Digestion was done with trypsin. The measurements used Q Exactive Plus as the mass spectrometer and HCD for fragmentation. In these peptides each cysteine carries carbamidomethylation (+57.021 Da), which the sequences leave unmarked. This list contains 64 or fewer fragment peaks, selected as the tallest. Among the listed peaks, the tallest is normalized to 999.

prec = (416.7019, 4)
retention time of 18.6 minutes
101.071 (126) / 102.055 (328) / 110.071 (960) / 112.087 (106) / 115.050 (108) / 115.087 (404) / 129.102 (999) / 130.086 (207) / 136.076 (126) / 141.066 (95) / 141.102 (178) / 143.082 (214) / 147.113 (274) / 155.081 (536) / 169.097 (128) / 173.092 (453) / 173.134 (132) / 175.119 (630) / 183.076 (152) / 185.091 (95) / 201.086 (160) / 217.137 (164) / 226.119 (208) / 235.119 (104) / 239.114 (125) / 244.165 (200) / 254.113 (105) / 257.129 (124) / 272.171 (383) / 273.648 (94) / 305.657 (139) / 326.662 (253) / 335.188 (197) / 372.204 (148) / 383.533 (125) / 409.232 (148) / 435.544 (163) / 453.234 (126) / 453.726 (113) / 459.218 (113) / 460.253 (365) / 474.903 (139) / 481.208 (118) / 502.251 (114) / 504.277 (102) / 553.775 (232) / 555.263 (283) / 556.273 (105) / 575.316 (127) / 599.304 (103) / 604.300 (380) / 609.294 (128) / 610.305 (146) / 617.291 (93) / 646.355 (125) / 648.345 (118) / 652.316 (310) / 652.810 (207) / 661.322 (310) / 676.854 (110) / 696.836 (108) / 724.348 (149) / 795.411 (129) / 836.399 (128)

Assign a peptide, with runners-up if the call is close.
EAAANTNRPSPGGHER, probability 99%

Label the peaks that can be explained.
110.07	H immonium
175.12	y1
173.09	a2
604.30	y11++
102.06	a1
652.32	y6
661.32	y12++
555.26	y5
326.66	y6++
553.78	y10++
652.81	y12-NH3++
201.09	b2
183.08	b2-H2O
836.40	y8
696.84	y13++
112.09	R-NH3 immonium
254.11	b3-H2O

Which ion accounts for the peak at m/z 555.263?
At m/z 555.263: y5, corresponding to the last 5 residues (GGHER), charge 1+.

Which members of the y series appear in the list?
y1, y5, y6, y8, y10, y11, y12 and y13.